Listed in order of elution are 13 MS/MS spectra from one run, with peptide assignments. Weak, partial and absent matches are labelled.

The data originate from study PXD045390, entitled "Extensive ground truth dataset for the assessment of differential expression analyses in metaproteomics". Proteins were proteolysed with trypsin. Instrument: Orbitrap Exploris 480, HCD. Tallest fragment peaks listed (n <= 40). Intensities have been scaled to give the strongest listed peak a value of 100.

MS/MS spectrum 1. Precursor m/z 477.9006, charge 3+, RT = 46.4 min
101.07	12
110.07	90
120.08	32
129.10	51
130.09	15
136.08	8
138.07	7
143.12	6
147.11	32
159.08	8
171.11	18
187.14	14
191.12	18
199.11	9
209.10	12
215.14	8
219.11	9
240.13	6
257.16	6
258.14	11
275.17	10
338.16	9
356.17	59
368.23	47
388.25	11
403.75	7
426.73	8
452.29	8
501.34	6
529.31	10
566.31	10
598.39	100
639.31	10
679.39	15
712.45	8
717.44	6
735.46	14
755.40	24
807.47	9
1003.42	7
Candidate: LTTLSSEGEAHMR, 0.60; something else, 0.40
Peak identities:
101.07	12	none
110.07	90	imm(H)
120.08	32	none
129.10	51	none
130.09	15	none
136.08	8	none
138.07	7	none
143.12	6	none
147.11	32	none
159.08	8	none
171.11	18	none
187.14	14	a2
191.12	18	none
199.11	9	none
209.10	12	none
215.14	8	b2
219.11	9	none
240.13	6	none
257.16	6	none
258.14	11	none
275.17	10	none
338.16	9	none
356.17	59	none
368.23	47	none
388.25	11	none
403.75	7	none
426.73	8	none
452.29	8	none
501.34	6	none
529.31	10	none
566.31	10	none
598.39	100	none
639.31	10	none
679.39	15	none
712.45	8	none
717.44	6	none
735.46	14	none
755.40	24	none
807.47	9	none
1003.42	7	y9
Another precursor seems to contribute: FAHPLLQK, charge 2, m/z 477.28; its peaks: y1 = 147.11, b2 = 219.11, y2 = 275.17, b3 = 356.17, y3 = 388.25, y4 = 501.34, b5 = 566.31, y5 = 598.39, b6 = 679.39, y6 = 735.46

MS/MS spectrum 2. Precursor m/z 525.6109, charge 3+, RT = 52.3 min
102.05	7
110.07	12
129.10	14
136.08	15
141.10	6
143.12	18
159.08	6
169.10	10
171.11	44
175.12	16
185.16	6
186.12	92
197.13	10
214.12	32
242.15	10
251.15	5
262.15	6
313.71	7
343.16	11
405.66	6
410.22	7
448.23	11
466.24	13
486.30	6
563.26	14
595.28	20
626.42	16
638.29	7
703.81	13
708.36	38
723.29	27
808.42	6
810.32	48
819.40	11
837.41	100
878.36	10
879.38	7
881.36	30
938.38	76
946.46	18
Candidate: YAREENDAPVVLAK, 0.60; something else, 0.40
Peak identities:
102.05	7	imm(E)
110.07	12	none
129.10	14	y1-18
136.08	15	imm(Y)
141.10	6	none
143.12	18	none
159.08	6	none
169.10	10	none
171.11	44	none
175.12	16	none
185.16	6	none
186.12	92	none
197.13	10	none
214.12	32	none
242.15	10	none
251.15	5	none
262.15	6	none
313.71	7	y6(2+)
343.16	11	none
405.66	6	none
410.22	7	none
448.23	11	none
466.24	13	none
486.30	6	none
563.26	14	none
595.28	20	none
626.42	16	y6
638.29	7	none
703.81	13	none
708.36	38	none
723.29	27	none
808.42	6	none
810.32	48	none
819.40	11	none
837.41	100	none
878.36	10	b7
879.38	7	none
881.36	30	none
938.38	76	none
946.46	18	none
Another precursor seems to contribute: LGASC[+57.0215]DWSR, charge 2, m/z 526.23; its peaks: b2 = 171.11, y1 = 175.12, b3 = 242.15, y2 = 262.15, y3 = 448.23, y4 = 563.26, y5 = 723.29, y6 = 810.32, y7 = 881.36, y8 = 938.38

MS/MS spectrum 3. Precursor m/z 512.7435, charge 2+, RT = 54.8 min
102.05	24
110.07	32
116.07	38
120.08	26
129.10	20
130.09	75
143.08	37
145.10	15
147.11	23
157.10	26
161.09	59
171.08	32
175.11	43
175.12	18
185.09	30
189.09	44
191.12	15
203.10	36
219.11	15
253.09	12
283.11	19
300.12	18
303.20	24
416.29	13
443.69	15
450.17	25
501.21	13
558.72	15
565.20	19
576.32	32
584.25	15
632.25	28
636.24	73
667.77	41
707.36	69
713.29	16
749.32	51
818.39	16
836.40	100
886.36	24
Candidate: STEMC[+57.0215]LGVK, 0.99
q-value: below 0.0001
Peak identities:
102.05	24	imm(E)
110.07	32	none
116.07	38	none
120.08	26	none
129.10	20	y1-18
130.09	75	y1-17
143.08	37	none
145.10	15	none
147.11	23	y1
157.10	26	internal-GV
161.09	59	a2
171.08	32	b2-18
175.11	43	none
175.12	18	none
185.09	30	none
189.09	44	b2
191.12	15	none
203.10	36	none
219.11	15	none
253.09	12	none
283.11	19	none
300.12	18	b3-18
303.20	24	y3
416.29	13	y4
443.69	15	none
450.17	25	none
501.21	13	none
558.72	15	none
565.20	19	none
576.32	32	y5
584.25	15	none
632.25	28	none
636.24	73	none
667.77	41	none
707.36	69	y6
713.29	16	none
749.32	51	none
818.39	16	y7-18
836.40	100	y7
886.36	24	none
Another precursor seems to contribute: TTAFDDHLADC[+57.0215]DR, charge 3, m/z 512.88; its peaks: b2 = 203.10, y3 = 450.17, y4 = 565.20, y5 = 636.24, y6 = 749.32

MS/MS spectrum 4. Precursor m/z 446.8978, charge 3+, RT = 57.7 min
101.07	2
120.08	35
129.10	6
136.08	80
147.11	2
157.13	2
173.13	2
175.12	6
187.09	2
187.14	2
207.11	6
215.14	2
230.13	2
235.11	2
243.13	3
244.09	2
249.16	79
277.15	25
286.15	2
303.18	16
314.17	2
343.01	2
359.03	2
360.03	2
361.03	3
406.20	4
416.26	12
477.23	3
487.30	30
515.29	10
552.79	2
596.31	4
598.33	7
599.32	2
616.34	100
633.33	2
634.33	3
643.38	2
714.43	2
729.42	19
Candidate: FSFDQAKPVGSR, 0.90
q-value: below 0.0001
Peak identities:
101.07	2	imm(Q)
120.08	35	imm(F)
129.10	6	none
136.08	80	none
147.11	2	none
157.13	2	none
173.13	2	none
175.12	6	y1
187.09	2	none
187.14	2	none
207.11	6	a2
215.14	2	none
230.13	2	none
235.11	2	b2
243.13	3	none
244.09	2	none
249.16	79	none
277.15	25	none
286.15	2	none
303.18	16	none
314.17	2	none
343.01	2	none
359.03	2	none
360.03	2	none
361.03	3	none
406.20	4	none
416.26	12	none
477.23	3	none
487.30	30	none
515.29	10	y5
552.79	2	y10(2+)
596.31	4	y11(2+)
598.33	7	none
599.32	2	none
616.34	100	none
633.33	2	none
634.33	3	none
643.38	2	y6
714.43	2	y7
729.42	19	none
Another precursor seems to contribute: YLEAIGAR, charge 2, m/z 446.75; its peaks: b2 = 277.15, y3 = 303.18, b3 = 406.20, y4 = 416.26, b4 = 477.23, y5 = 487.30, y6 = 616.34, y7 = 729.42

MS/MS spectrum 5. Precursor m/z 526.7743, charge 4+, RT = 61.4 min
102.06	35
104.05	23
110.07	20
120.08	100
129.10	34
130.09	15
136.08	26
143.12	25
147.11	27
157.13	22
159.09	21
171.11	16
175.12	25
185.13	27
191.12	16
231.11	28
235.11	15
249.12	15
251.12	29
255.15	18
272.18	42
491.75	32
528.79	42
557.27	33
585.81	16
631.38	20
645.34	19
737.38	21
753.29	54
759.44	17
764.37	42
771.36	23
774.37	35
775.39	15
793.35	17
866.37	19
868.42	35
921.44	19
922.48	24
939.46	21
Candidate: AIHAQGGEVAFTYQGDALKK, 0.90
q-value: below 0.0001
Peak identities:
102.06	35	imm(E)
104.05	23	none
110.07	20	imm(H)
120.08	100	imm(F)
129.10	34	y1-18
130.09	15	y1-17
136.08	26	imm(Y)
143.12	25	none
147.11	27	y1
157.13	22	a2
159.09	21	none
171.11	16	none
175.12	25	none
185.13	27	b2
191.12	16	none
231.11	28	none
235.11	15	none
249.12	15	none
251.12	29	none
255.15	18	none
272.18	42	none
491.75	32	none
528.79	42	none
557.27	33	none
585.81	16	y10(2+)
631.38	20	y6
645.34	19	none
737.38	21	none
753.29	54	none
759.44	17	y7
764.37	42	b8
771.36	23	none
774.37	35	none
775.39	15	none
793.35	17	none
866.37	19	none
868.42	35	none
921.44	19	none
922.48	24	none
939.46	21	none

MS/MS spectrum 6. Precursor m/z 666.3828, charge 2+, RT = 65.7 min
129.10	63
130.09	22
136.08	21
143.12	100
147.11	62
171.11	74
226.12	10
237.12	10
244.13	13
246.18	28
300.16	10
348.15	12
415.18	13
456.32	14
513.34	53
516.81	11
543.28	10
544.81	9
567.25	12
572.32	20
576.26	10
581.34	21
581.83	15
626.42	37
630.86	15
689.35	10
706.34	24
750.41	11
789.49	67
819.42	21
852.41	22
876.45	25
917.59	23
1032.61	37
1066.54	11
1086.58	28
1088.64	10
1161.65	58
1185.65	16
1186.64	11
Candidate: AVEDKYIGPLVK, 0.99
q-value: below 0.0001
Peak identities:
129.10	63	y1-18
130.09	22	y1-17
136.08	21	imm(Y)
143.12	100	a2
147.11	62	y1
171.11	74	b2
226.12	10	none
237.12	10	none
244.13	13	internal-DK
246.18	28	y2
300.16	10	b3
348.15	12	none
415.18	13	b4
456.32	14	y4
513.34	53	y5
516.81	11	y9(2+)
543.28	10	b5
544.81	9	none
567.25	12	none
572.32	20	y10-18(2+)
576.26	10	none
581.34	21	none
581.83	15	none
626.42	37	y6
630.86	15	y11(2+)
689.35	10	none
706.34	24	b6
750.41	11	none
789.49	67	y7
819.42	21	b7
852.41	22	none
876.45	25	b8
917.59	23	y8
1032.61	37	y9
1066.54	11	none
1086.58	28	b10
1088.64	10	none
1161.65	58	y10
1185.65	16	b11
1186.64	11	none

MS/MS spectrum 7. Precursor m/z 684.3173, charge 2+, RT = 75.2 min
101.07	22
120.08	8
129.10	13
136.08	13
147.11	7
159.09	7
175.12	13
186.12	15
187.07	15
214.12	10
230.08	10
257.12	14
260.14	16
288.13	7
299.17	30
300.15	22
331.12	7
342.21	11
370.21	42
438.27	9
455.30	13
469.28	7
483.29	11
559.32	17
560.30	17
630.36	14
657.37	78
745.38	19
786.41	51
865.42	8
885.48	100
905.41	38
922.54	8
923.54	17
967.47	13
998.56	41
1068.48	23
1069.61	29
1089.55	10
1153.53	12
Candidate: DALYC[+57.0215]DAPSSLR, 0.99
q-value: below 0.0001
Peak identities:
101.07	22	none
120.08	8	none
129.10	13	none
136.08	13	imm(Y)
147.11	7	none
159.09	7	none
175.12	13	y1
186.12	15	none
187.07	15	b2
214.12	10	none
230.08	10	none
257.12	14	none
260.14	16	none
288.13	7	none
299.17	30	none
300.15	22	b3
331.12	7	none
342.21	11	none
370.21	42	none
438.27	9	none
455.30	13	none
469.28	7	none
483.29	11	none
559.32	17	y5
560.30	17	none
630.36	14	y6
657.37	78	none
745.38	19	y7
786.41	51	none
865.42	8	none
885.48	100	none
905.41	38	y8
922.54	8	none
923.54	17	none
967.47	13	none
998.56	41	none
1068.48	23	y9
1069.61	29	none
1089.55	10	none
1153.53	12	none
Another precursor seems to contribute: IGQAIVEPGSALGR, charge 2, m/z 684.38; its peaks: b3 = 299.17, b4 = 370.21, b5 = 483.29, y7 = 657.37, y8 = 786.41, y9 = 885.48, y10 = 998.56

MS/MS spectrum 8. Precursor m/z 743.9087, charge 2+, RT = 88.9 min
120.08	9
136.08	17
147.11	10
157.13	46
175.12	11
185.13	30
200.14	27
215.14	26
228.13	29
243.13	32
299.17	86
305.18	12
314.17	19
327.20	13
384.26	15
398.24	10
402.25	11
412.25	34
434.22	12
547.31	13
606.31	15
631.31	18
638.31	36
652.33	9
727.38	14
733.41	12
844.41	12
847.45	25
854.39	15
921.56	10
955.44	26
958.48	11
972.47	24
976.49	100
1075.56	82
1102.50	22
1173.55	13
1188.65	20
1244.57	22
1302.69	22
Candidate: AINLVENSVLESAK, 0.99
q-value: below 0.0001
Peak identities:
120.08	9	none
136.08	17	none
147.11	10	y1
157.13	46	a2
175.12	11	none
185.13	30	b2
200.14	27	y2-18
215.14	26	none
228.13	29	internal-IN
243.13	32	none
299.17	86	b3
305.18	12	y3
314.17	19	none
327.20	13	internal-NLV
384.26	15	a4
398.24	10	none
402.25	11	none
412.25	34	b4
434.22	12	y4
547.31	13	y5
606.31	15	none
631.31	18	none
638.31	36	none
652.33	9	none
727.38	14	none
733.41	12	y7
844.41	12	none
847.45	25	y8
854.39	15	none
921.56	10	none
955.44	26	none
958.48	11	y9-18
972.47	24	none
976.49	100	y9
1075.56	82	y10
1102.50	22	none
1173.55	13	none
1188.65	20	y11
1244.57	22	none
1302.69	22	y12
Another precursor seems to contribute: LEAAFTSDLGGYDK, charge 2, m/z 743.86; its peaks: b2 = 243.13, b3 = 314.17, y6 = 652.33, y8 = 854.39, y9 = 955.44, y10 = 1102.50, y11 = 1173.55, y12 = 1244.57

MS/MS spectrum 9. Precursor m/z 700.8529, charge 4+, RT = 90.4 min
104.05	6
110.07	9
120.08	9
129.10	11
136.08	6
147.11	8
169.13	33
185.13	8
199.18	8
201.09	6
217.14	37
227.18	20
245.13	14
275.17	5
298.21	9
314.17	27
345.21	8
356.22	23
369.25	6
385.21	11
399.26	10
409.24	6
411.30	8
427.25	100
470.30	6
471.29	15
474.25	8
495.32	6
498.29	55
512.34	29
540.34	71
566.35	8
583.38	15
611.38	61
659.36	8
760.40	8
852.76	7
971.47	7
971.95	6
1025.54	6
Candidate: LMAGLDRPTGGSIHFDGTDVTGMPVQK, 0.90
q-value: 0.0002
Peak identities:
104.05	6	imm(M)
110.07	9	imm(H)
120.08	9	imm(F)
129.10	11	y1-18
136.08	6	none
147.11	8	y1
169.13	33	none
185.13	8	none
199.18	8	none
201.09	6	none
217.14	37	a2
227.18	20	none
245.13	14	b2
275.17	5	y2
298.21	9	none
314.17	27	none
345.21	8	none
356.22	23	none
369.25	6	none
385.21	11	none
399.26	10	none
409.24	6	none
411.30	8	none
427.25	100	none
470.30	6	none
471.29	15	y4
474.25	8	none
495.32	6	none
498.29	55	none
512.34	29	none
540.34	71	none
566.35	8	none
583.38	15	none
611.38	61	none
659.36	8	y6
760.40	8	y7
852.76	7	y25(3+)
971.47	7	b19(2+)
971.95	6	none
1025.54	6	none

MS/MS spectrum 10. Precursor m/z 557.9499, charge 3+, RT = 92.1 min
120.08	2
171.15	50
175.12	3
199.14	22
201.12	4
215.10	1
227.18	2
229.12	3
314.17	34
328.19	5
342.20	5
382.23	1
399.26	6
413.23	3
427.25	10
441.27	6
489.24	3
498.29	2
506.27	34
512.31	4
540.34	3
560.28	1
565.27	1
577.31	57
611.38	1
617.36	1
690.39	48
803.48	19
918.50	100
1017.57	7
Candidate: VHDNVFDDLSQAALK, 0.60; something else, 0.40
Peak identities:
120.08	2	imm(F)
171.15	50	none
175.12	3	none
199.14	22	none
201.12	4	none
215.10	1	none
227.18	2	none
229.12	3	none
314.17	34	none
328.19	5	none
342.20	5	none
382.23	1	none
399.26	6	none
413.23	3	none
427.25	10	none
441.27	6	none
489.24	3	none
498.29	2	none
506.27	34	none
512.31	4	none
540.34	3	none
560.28	1	none
565.27	1	b5
577.31	57	none
611.38	1	none
617.36	1	y6
690.39	48	none
803.48	19	none
918.50	100	none
1017.57	7	none

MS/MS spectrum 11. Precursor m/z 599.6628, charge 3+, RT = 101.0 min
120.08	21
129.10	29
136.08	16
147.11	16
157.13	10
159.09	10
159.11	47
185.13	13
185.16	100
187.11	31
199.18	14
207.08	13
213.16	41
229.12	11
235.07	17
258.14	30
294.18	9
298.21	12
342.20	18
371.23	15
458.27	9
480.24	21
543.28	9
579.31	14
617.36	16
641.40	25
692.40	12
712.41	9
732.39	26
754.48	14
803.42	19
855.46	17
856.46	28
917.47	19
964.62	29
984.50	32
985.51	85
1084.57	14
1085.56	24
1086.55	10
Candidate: SVAIILDPANADGSVGAVK, 0.99
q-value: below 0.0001
Peak identities:
120.08	21	none
129.10	29	y1-18
136.08	16	none
147.11	16	y1
157.13	10	none
159.09	10	none
159.11	47	y3(2+)
185.13	13	none
185.16	100	none
187.11	31	b2
199.18	14	none
207.08	13	none
213.16	41	none
229.12	11	none
235.07	17	none
258.14	30	b3
294.18	9	none
298.21	12	internal-AII
342.20	18	none
371.23	15	b4
458.27	9	none
480.24	21	none
543.28	9	y12(2+)
579.31	14	none
617.36	16	y7
641.40	25	none
692.40	12	none
712.41	9	none
732.39	26	y8
754.48	14	none
803.42	19	y9
855.46	17	none
856.46	28	none
917.47	19	y10
964.62	29	none
984.50	32	none
985.51	85	none
1084.57	14	none
1085.56	24	y12
1086.55	10	none
Another precursor seems to contribute: LVEYLVGEFK, charge 2, m/z 598.83; its peaks: b2 = 213.16, y2 = 294.18, b3 = 342.20, y4 = 480.24, y5 = 579.31, y7 = 855.46, y8 = 984.50

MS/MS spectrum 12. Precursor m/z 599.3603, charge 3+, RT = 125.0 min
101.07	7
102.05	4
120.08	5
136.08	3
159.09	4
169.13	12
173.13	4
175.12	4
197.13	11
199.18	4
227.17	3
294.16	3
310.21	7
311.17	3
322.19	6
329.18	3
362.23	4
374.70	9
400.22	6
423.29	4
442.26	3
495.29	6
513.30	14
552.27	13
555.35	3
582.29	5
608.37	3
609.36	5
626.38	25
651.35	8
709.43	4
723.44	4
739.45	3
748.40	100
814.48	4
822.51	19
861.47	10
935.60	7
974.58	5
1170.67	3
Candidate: ISQLALPVIIPVTEFR, 0.99
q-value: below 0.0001
Peak identities:
101.07	7	imm(Q)
102.05	4	imm(E)
120.08	5	imm(F)
136.08	3	none
159.09	4	none
169.13	12	internal-PV-28
173.13	4	a2
175.12	4	y1
197.13	11	internal-PV
199.18	4	internal-II-28
227.17	3	internal-II
294.16	3	none
310.21	7	internal-LPV
311.17	3	b3-18
322.19	6	y2
329.18	3	b3
362.23	4	none
374.70	9	y6(2+)
400.22	6	internal-SQLA
423.29	4	internal-LPVI
442.26	3	b4
495.29	6	b5-18
513.30	14	b5
552.27	13	y4
555.35	3	none
582.29	5	none
608.37	3	b6-18
609.36	5	b6-17
626.38	25	b6
651.35	8	y5
709.43	4	none
723.44	4	b7
739.45	3	none
748.40	100	y6
814.48	4	none
822.51	19	b8
861.47	10	y7
935.60	7	b9
974.58	5	y8
1170.67	3	y10

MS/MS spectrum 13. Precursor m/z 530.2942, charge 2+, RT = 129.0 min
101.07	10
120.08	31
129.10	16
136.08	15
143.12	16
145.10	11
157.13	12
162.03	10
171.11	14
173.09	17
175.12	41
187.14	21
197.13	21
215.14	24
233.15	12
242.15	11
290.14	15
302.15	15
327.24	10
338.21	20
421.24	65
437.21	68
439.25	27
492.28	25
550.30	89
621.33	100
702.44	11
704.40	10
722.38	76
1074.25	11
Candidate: [-17.0265]-QLLTALFDR, 0.99
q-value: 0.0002
Peak identities:
101.07	10	imm(Q)
120.08	31	imm(F)
129.10	16	none
136.08	15	none
143.12	16	none
145.10	11	internal-TA-28
157.13	12	none
162.03	10	none
171.11	14	none
173.09	17	internal-TA
175.12	41	y1
187.14	21	internal-LT-28
197.13	21	a2
215.14	24	internal-LT
233.15	12	none
242.15	11	none
290.14	15	y2
302.15	15	none
327.24	10	none
338.21	20	b3
421.24	65	b4-18
437.21	68	y3
439.25	27	b4
492.28	25	b5-18
550.30	89	y4
621.33	100	y5
702.44	11	none
704.40	10	none
722.38	76	y6
1074.25	11	none